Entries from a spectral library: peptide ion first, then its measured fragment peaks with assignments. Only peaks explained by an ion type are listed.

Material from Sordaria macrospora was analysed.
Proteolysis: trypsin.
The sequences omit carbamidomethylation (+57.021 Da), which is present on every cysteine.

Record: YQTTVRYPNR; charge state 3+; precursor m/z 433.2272
112.087	3	imm(R-NH3)
136.076	100	imm(Y)
175.120	9	y1
185.092	2	internal-TT-H2O
203.103	2	internal-TT
275.103	4	b2-NH3
292.128	6	b2
353.193	1	y5²⁺
369.189	1	y3-NH3
386.214	7	y3
402.728	3	y6²⁺
453.251	8	y7²⁺
458.275	1	internal-TTVR
494.770	3	y8-H2O²⁺
495.262	4	y8-NH3²⁺
549.275	8	y4
558.800	11	y9-H2O²⁺
688.351	8	y5-NH3
787.418	7	y6-NH3
888.464	2	y7-NH3
1006.542	100	y8
1117.575	65	y9-NH3
1134.601	51	y9
Confidence: almost certain, 99%

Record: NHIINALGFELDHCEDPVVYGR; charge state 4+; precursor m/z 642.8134
197.129	6	internal-PV
205.097	7	internal-GF
215.116	4	y2-NH3
232.140	10	y2
235.082	10	b2-NH3
252.109	31	b2
277.118	3	internal-FE
334.139	4	internal-GFE
348.165	5	b3-NH3
365.193	34	b3
378.177	4	y3-NH3
395.203	37	y3
478.277	13	b4
494.269	77	y4
542.166	9	internal-DHCE
575.296	3	b5-NH3
592.320	25	b5
593.335	23	y5
635.361	5	a6
646.329	10	b6-NH3
663.357	93	b6
690.392	100	y6
776.441	10	b7
805.420	9	y7
816.430	3	b8-NH3
833.465	18	b8
934.464	11	y8
1094.494	28	y9
1231.547	25	y10
1346.584	9	y11
1459.662	9	y12
1570.704	6	y13-H2O
1588.699	12	y13
1735.773	8	y14
1774.783	8	y15-H2O
1792.793	50	y15
1861.825	12	b16-NH3
1878.841	32	b16
1905.861	4	y16
Confidence: almost certain, 99%

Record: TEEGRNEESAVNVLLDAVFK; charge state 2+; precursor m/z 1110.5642
186.124	6	internal-VN-CO
214.118	8	internal-VN
229.118	4	internal-LD
276.171	12	y2-H2O
286.139	4	internal-DAV
294.181	83	y2
300.156	6	internal-LDA
327.203	7	internal-NVL
342.204	8	internal-LLD
393.249	26	y3
413.240	6	internal-LLDA
464.287	66	y4
543.231	4	b10-H2O²⁺
552.230	4	b10²⁺
573.265	7	b5
579.315	34	y5
649.786	5	b12-H2O²⁺
650.277	4	b12-NH3²⁺
658.790	31	b12²⁺
692.397	24	y6
699.326	6	b13-H2O²⁺
699.815	8	b13-NH3²⁺
708.322	54	b13²⁺
756.355	6	b14-NH3²⁺
764.864	20	b14²⁺
805.481	29	y7
816.346	12	b7
821.407	7	b15²⁺
878.921	17	b16²⁺
904.548	7	y8
914.447	12	b17²⁺
930.999	13	y17²⁺
945.392	29	b8
995.518	18	y18²⁺
1018.595	18	y9
1032.421	9	b9
1101.551	18	p-H2O²⁺
1102.038	15	p-NH3²⁺
1103.458	25	b10
1117.648	6	y10
1174.536	10	a11
1188.703	4	y11
1202.529	59	b11
1316.571	31	b12
1387.637	21	a13
1404.771	7	y13
1415.632	60	b13
1528.724	44	b14
1613.810	10	a15
1641.812	39	b15
1756.830	100	b16
Confidence: almost certain, 99%

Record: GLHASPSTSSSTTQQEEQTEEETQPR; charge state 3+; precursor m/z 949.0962
212.103	5	internal-TQ-H2O
230.112	11	internal-TQ
240.097	13	internal-QE-H2O
255.144	4	y2-NH3
258.107	9	internal-QE
272.171	94	y2
290.162	7	b3-H2O
308.170	21	b3
369.140	8	internal-QEE-H2O
379.207	16	b4
387.150	6	internal-QEE
400.230	26	y3
438.243	4	a5
466.240	38	b5
501.277	38	y4
598.778	4	b13-H2O²⁺
630.319	34	y5
733.360	4	b8-H2O
751.368	11	b8
759.361	53	y6
820.388	8	b9-H2O
838.397	11	b9
888.402	66	y7
907.416	13	b10-H2O
925.424	14	b10
971.432	8	y8-H2O
989.451	100	y8
994.454	12	b11-H2O
1012.462	13	b11
1095.492	17	b12-H2O
1099.489	17	y9-H2O
1113.504	18	b12
1117.510	58	y9
1196.537	17	b13-H2O
1214.565	14	b13
1228.533	17	y10-H2O
1246.553	77	y10
1324.602	6	b14-H2O
1342.615	18	b14
1375.595	35	y11
1470.657	14	b15
1485.626	6	y12-H2O
1486.630	11	y12-NH3
1503.664	21	y12
1614.660	10	y13-NH3
1631.706	7	y13
1728.750	5	b17
1729.766	6	b17 isotope
1732.742	3	y14
Confidence: almost certain, 99%

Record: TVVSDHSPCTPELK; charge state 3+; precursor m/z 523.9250
130.086	5	y1-NH3
147.113	9	y1
173.128	100	a2
199.107	2	internal-TP
201.123	24	b2
225.097	6	internal-HS
227.102	7	internal-PE
253.092	3	internal-DH
260.197	13	y2
322.114	4	internal-SDH-H2O
340.125	5	internal-SDH
340.186	2	internal-PEL
359.138	2	internal-PCT
427.155	5	internal-SDHS
439.194	5	internal-VSDH
486.293	15	y4
585.233	3	internal-PCTPE
587.339	3	y5
626.785	1	y11-H2O²⁺
635.790	3	y11²⁺
676.321	5	y12-H2O²⁺
685.325	9	y12²⁺
698.323	1	internal-PCTPEL
747.368	3	y6
826.413	1	y7-H2O
844.423	36	y7
913.437	2	y8-H2O
931.452	19	y8
1068.514	5	y9
Confidence: almost certain, 99%